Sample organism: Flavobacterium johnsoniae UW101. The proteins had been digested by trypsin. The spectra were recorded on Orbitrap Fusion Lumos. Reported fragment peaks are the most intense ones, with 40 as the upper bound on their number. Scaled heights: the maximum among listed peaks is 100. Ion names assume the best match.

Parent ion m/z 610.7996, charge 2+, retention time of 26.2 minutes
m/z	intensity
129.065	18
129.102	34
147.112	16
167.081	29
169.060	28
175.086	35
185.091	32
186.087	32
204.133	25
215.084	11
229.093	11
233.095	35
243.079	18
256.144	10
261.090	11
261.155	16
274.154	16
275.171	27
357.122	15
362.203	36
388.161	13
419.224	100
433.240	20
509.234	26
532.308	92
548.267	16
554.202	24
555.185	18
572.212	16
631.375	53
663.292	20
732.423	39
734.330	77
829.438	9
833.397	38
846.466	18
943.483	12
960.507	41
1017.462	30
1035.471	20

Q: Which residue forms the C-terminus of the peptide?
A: K, lysine.

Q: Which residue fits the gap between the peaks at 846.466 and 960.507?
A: Observed difference: 114.041. Matching residue: asparagine (N). Residue mass: 114.043.

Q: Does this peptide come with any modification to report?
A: No modifications to list.

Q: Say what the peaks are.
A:
  147.11 y1
  204.13 y2
  275.17 y3
  362.20 y4
  419.22 y5
  532.31 y6
  631.38 y7
  732.42 y8
  846.47 y9
  960.51 y10
  261.09 b2
  1017.46 b10
  129.10 y1-18
  829.44 y9-17
  943.48 y10-17
  243.08 b2-18
  357.12 b3-18
  572.21 b5-18
  233.10 a2
  129.07 AG internal
  229.09 NN internal

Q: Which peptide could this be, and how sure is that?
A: EMNNTVIGSAGK (confidence 0.99)

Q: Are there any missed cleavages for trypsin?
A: Zero.

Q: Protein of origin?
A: Heavy metal efflux pump, CzcA family (Fjoh_4462, A5FBE9), residues 436 to 447.